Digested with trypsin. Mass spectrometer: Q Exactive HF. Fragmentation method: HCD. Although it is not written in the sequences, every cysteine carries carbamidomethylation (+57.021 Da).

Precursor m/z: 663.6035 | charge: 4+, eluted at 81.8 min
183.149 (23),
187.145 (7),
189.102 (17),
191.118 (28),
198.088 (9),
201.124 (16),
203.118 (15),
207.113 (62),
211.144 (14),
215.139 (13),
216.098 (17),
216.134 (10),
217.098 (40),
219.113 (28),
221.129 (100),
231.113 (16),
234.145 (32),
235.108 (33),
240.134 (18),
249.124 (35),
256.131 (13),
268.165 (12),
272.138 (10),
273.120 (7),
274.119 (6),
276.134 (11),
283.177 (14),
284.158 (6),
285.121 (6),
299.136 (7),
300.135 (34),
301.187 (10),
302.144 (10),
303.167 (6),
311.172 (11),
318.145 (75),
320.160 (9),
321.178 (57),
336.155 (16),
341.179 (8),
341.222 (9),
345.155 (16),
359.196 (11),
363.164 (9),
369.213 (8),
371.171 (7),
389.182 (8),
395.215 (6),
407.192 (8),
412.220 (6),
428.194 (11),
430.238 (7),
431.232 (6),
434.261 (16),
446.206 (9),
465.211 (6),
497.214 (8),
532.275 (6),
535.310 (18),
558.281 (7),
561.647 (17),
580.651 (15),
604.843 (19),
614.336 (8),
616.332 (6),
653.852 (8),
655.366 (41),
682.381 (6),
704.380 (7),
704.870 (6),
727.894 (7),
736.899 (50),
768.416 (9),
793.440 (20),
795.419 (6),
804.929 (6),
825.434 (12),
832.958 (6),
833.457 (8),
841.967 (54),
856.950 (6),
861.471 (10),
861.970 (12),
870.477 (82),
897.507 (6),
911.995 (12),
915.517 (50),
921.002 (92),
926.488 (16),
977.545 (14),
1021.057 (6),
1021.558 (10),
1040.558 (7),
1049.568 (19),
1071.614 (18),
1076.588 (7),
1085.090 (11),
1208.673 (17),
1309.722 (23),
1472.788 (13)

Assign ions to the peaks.
234.145: y2 +SK, 321.178: y3 +S, 434.261: y4 +I, 535.310: y5 +T, 915.517: y9, 1071.614: y10 +R, 1208.673: y11 +H, 604.843: y11^2, 1309.722: y12 +T, 655.366: y12^2, 1472.788: y13 +Y, 736.899: y13^2, 793.440: y14^2 +L, 841.967: y15^2 +P, 561.647: y15^3, 870.477: y16^2 +G, 580.651: y16^3, 921.002: y17^2 +T, 614.336: y17^3, 977.545: y18^2 +I, 1021.057: y19^2 +S, 1049.568: y20^2 +G, 1085.090: y21^2 +A, 235.108: b2 +FS, 336.155: b3 +T, 216.134: y2-H2O, 303.167: y3-H2O, 704.380: y7-NH3, 897.507: y9-H2O, 727.894: y13-H2O^2, 832.958: y15-H2O^2, 833.457: y15-NH3^2, 861.471: y16-H2O^2, 861.970: y16-NH3^2, 911.995: y17-H2O^2, 1040.558: y20-H2O^2, 217.098: b2-H2O, 318.145: b3-H2O, 465.211: b4-H2O, 207.113: a2, 183.149: int PL-CO, 187.145: int IT-CO, 191.118: int FA-CO, 198.088: int AGS-H2O, 201.124: int SI, 211.144: int PL, 215.139: int IT, 216.098: int AGS, 219.113: int FA, 221.129: int TF-CO, 231.113: int TF-H2O, 249.124: int TF, 256.131: int TGP, 268.165: int GPL, 276.134: int FAG, 320.160: int TFA, 359.196: int GSIT, 363.164: int FAGS, 369.213: int ITGP, 395.215: int THR, 407.192: int STFA, 431.232: int GPLY, 558.281: int YTHR, 768.416: int PLYTHR, 1021.558: y19^2 M+1

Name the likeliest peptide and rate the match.
1. FSTFAGSITGPLYTHRPPSVTISSK - 0.99